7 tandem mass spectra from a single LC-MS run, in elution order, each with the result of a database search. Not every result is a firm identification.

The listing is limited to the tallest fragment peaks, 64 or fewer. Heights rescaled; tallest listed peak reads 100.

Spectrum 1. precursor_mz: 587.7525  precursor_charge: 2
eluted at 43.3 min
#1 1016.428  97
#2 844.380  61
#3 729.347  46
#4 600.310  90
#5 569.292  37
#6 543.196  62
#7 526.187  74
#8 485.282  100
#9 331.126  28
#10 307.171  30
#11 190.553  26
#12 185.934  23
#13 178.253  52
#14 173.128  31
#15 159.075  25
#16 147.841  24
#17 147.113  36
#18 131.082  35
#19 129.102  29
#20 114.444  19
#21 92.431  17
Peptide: ASGDDEDGGPVR 90%
PTMs: none
Chemical formula: C45H71N15O22
Precursor neutral mass: 1173.490 Da
Marked peaks:
y5 485.28
y6 600.31
y7 729.35
y8 844.38
y10 1016.43
b2 159.08
b4 331.13
a2 131.08

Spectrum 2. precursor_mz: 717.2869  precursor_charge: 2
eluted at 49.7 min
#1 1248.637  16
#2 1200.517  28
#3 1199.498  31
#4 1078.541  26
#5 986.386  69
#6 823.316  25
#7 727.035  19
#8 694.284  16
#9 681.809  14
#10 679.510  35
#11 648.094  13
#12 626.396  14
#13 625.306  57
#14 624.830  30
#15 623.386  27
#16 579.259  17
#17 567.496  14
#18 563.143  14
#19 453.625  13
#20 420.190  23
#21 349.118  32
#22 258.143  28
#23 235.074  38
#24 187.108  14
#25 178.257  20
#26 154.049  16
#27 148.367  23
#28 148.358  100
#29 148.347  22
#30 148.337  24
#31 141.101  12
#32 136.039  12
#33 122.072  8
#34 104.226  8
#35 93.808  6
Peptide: SM[+15.9949]NVYEDGC[+71.0371]SNK 90%
Precursor neutral mass: 1432.559 Da
Marked peaks:
y5 579.26
y6 694.28
y7 823.32
y8 986.39
y10 1199.50
b2 235.07
b3 349.12

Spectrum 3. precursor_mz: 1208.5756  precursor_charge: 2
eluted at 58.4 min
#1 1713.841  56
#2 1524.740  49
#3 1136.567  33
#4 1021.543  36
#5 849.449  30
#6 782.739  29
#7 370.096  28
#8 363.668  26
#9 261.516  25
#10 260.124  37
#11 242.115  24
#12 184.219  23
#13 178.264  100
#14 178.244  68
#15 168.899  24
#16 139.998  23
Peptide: TSAITTESTNSSTNATTTASTNVR 60% or another sequence or form 40%
Precursor neutral mass: 2415.137 Da
Marked peaks:
y8 849.45
y10 1021.54
y15 1524.74
b3 260.12
b3-H2O 242.12

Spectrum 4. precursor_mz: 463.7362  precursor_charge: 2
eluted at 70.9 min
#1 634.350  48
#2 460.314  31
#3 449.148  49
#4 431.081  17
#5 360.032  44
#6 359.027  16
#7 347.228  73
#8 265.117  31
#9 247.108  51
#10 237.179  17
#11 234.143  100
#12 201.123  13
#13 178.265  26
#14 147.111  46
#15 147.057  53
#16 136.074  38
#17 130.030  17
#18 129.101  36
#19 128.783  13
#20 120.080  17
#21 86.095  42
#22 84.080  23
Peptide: EYC[+71.0371]ILSK 90%
Precursor neutral mass: 925.458 Da
Marked peaks:
y1 147.11
y2 234.14
y3 347.23
y4 460.31
y5 634.35
y1-H2O 129.10
b3-H2O 449.15
a2 265.12
int. LS 201.12
imm. K-NH3 84.08
imm. L/I 86.10
imm. Y 136.07

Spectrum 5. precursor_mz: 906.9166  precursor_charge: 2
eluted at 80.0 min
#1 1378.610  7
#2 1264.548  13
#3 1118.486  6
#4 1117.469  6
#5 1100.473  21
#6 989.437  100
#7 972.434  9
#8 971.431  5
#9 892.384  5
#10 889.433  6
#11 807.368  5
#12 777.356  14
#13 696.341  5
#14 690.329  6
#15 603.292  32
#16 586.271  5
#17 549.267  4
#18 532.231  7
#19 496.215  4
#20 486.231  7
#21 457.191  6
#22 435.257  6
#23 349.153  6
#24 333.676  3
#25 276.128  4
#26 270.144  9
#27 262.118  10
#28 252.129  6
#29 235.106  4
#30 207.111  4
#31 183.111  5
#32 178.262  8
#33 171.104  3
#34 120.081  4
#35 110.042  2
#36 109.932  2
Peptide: LSSFNFQPDSSPC[+71.0371]NAK 90%
Precursor neutral mass: 1811.819 Da
Marked peaks:
y5 603.29
y6 690.33
y7 777.36
y8 892.38
y9 989.44
y12 1378.61
b5 549.27
b6 696.34
y5-NH3 586.27
y9-H2O 971.43
y10-NH3 1100.47
b2-H2O 183.11
b3-H2O 270.14
b7-NH3 807.37
int. SF-CO 207.11
int. SF 235.11
int. FN 262.12
int. SFN 349.15
imm. F 120.08

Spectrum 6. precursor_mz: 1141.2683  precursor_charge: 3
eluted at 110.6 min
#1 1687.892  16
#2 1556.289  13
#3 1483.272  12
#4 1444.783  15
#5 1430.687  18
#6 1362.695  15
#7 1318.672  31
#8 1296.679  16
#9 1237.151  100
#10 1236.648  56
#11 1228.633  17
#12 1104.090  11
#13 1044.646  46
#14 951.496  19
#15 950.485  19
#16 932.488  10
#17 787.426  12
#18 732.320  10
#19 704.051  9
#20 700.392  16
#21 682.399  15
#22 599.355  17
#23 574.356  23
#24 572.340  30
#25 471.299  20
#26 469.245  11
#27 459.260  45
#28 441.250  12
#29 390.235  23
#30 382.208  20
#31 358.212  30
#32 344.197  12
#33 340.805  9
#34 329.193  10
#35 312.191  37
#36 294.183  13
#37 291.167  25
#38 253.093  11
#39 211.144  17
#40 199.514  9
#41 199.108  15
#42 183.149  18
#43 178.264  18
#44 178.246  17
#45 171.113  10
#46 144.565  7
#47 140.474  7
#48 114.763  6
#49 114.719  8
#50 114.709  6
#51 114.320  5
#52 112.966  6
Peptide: TPIFLQSYPGINSFAVNEFHDPFLLALVGSK 90%
PTMs: none
Chemical formula: C163H241N37O44
Precursor neutral mass: 3420.783 Da
Marked peaks:
y3 291.17
y4 390.24
y6 574.36
y10 1044.65
y23^2 1236.65
b2 199.11
b3 312.19
b4 459.26
b5 572.34
b6 700.39
b7 787.43
b8 950.49
b3-H2O 294.18
b4-H2O 441.25
b6-H2O 682.40
b8-H2O 932.49
a2 171.11
int. PI-CO 183.15
int. PI 211.14
int. HD 253.09
int. PIF 358.21
int. PGIN 382.21
int. PIFL 471.30
int. PIFLQ 599.36
b8+i 951.50
y23^2+i 1237.15

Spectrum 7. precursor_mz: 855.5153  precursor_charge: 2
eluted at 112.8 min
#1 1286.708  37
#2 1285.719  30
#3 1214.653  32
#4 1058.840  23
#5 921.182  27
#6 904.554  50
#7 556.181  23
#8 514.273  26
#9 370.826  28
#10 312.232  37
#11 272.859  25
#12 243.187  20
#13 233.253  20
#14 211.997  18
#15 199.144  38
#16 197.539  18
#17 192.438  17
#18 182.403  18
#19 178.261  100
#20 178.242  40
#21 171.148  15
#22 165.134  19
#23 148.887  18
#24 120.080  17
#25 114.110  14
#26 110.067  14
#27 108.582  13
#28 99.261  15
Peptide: VVLLAYFPVLLTAYK 90%
PTMs: none
Chemical formula: C87H136N16O19
Precursor neutral mass: 1709.016 Da
Marked peaks:
y8 904.55
y11 1285.72
b2 199.14
b3 312.23
a2 171.15
imm. F 120.08

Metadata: Recorded for this sample: organism: Saccharomyces cerevisiae. The peptides result from digestion with trypsin. Note that fragmentation was by HCD.